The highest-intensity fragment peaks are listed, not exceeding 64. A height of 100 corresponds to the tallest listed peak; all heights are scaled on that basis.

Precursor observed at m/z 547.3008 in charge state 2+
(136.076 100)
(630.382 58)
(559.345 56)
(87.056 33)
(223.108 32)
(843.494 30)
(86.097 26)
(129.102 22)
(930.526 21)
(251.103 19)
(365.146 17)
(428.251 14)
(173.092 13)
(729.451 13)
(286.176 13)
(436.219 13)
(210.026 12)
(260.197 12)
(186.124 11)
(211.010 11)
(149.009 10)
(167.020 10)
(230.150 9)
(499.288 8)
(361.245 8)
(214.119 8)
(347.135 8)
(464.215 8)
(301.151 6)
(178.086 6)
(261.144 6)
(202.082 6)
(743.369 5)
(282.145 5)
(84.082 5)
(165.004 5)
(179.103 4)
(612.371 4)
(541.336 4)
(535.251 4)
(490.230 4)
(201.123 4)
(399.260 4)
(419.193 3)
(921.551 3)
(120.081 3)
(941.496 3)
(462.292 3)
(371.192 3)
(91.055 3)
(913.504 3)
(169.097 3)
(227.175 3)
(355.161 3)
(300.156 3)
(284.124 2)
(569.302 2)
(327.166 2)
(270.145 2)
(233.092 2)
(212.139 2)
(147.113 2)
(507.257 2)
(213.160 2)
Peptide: YSNVAPTTKL
Est. probability: 0.99
Mods: none
Cleavages seen: 8 of 9
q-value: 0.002
Peak labels:
  260.20 y2
  361.25 y3
  462.29 y4
  559.35 y5
  630.38 y6
  729.45 y7
  843.49 y8
  930.53 y9
  251.10 b2
  365.15 b3
  464.22 b4
  535.25 b5
  541.34 y5-H2O
  612.37 y6-H2O
  913.50 y9-NH3
  233.09 b2-H2O
  347.14 b3-H2O
  223.11 a2
  436.22 a4
  507.26 a5
  169.10 internal AP
  186.12 internal NV-CO
  202.08 internal SN
  212.14 internal TK-H2O
  214.12 internal NV
  230.15 internal TK
  270.15 internal APT
  282.15 internal PTT-H2O
  300.16 internal PTT
  301.15 internal SNV
  371.19 internal APTT
  428.25 internal PTTK
  84.08 imm(K-NH3)
  86.10 imm(L/I)
  87.06 imm(N)
  136.08 imm(Y)

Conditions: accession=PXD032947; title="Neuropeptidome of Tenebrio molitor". The material is from Tenebrio molitor. No enzymatic digestion preceded the measurement of these peptides. Which instrument? Q Exactive.